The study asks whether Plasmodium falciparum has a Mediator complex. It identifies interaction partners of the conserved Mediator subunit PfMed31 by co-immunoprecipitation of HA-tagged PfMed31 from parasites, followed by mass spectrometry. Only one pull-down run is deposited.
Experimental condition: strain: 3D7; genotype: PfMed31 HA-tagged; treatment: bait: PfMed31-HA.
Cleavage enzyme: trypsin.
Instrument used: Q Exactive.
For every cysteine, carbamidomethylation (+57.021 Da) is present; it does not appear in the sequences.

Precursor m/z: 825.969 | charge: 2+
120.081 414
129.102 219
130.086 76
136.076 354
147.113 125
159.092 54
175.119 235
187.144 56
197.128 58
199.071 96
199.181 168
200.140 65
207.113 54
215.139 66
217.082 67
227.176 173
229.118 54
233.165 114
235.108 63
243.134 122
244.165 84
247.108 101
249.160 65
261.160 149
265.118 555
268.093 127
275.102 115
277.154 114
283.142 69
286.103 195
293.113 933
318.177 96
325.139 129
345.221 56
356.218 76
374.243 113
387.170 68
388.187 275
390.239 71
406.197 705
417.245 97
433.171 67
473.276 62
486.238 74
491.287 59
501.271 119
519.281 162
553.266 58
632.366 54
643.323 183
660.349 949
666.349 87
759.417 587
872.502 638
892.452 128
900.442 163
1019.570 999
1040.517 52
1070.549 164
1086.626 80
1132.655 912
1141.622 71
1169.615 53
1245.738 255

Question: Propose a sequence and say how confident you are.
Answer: EYLILFLVPMSAVR, probability 99%

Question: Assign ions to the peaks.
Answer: 175.119 = y1 | 345.221 = y3 | 660.349 = y6 | 759.417 = y7 | 872.502 = y8 | 1019.570 = y9 | 1132.655 = y10 | 1245.738 = y11 | 293.113 = b2 | 406.197 = b3 | 519.281 = b4 | 632.366 = b5 | 643.323 = y6-17 | 275.102 = b2-18 | 388.187 = b3-18 | 501.271 = b4-18 | 265.118 = a2 | 491.287 = a4 | 197.128 = int(VP) | 199.181 = int(LI-28) | 227.176 = int(LI) | 233.165 = int(LF-28) | 249.160 = int(YL-28) | 261.160 = int(LF) | 277.154 = int(YL) | 374.243 = int(ILF) | 387.170 = int(PMSA) | 390.239 = int(YLI) | 486.238 = int(PMSAV) | 120.081 = imm F | 136.076 = imm Y

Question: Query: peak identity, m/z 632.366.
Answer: The annotation at m/z 632.366 is b5, which stands for the first 5 residues (EYLIL), charge 1+.

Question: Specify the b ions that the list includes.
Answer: b2, b3, b4 and b5.

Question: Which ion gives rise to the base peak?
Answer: m/z 1019.570 is labelled y9, which refers to the last 9 residues (FLVPMSAVR), charge 1+.